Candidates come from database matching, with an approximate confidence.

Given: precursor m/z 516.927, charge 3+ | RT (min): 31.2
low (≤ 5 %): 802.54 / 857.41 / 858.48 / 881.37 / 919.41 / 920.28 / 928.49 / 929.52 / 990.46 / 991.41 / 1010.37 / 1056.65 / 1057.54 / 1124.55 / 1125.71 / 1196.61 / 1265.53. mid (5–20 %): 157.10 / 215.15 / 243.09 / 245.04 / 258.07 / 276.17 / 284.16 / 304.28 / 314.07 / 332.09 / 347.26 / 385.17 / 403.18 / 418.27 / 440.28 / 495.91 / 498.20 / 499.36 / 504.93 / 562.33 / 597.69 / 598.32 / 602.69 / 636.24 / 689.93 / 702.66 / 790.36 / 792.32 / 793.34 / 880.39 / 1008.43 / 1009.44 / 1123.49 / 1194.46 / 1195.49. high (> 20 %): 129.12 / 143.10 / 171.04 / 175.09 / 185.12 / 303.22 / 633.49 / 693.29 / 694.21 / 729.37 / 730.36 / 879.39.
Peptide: GILAADESVGSMDKR (confidence 99%)
Modified residues: none | Elemental formula: C63H109N19O24S | Backbone bonds with an ion: 13 of 14 | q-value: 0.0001 | Order not shown by the fragments: S11-M12
Peak annotations:
* 143.10 = a2
* 157.10 = y1-H2O
* 171.04 = b2
* 175.09 = y1
* 284.16 = b3
* 303.22 = y2
* 347.26 = y6^2+
* 418.27 = y3
* 440.28 = y8^2+
* 495.91 = y9-H2O^2+
* 498.20 = y14^3+
* 504.93 = y9^2+
* 562.33 = y10^2+
* 597.69 = y11^2+
* 633.49 = y12^2+
* 636.24 = y5
* 689.93 = y13^2+
* 693.29 = y6
* 694.21 = y6 13C
* 792.32 = y7
* 793.34 = y7 13C
* 879.39 = y8
* 880.39 = y8 13C
* 1008.43 = y9
* 1009.44 = y9 13C
* 1123.49 = y10
* 1124.55 = y10 13C
* 1194.46 = y11
* 1195.49 = y11 13C
* 1265.53 = y12

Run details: Sample origin: Xenopus laevis. Conditions of this sample: material: egg extract; extract: biotinylated H3.3 N-terminal tail peptide pull-down, streptavidin beads. Protein digestion was performed with trypsin. How were the spectra acquired? On Orbitrap Fusion, using HCD. Low-resolution MS/MS; allow 0.5 m/z on fragment masses.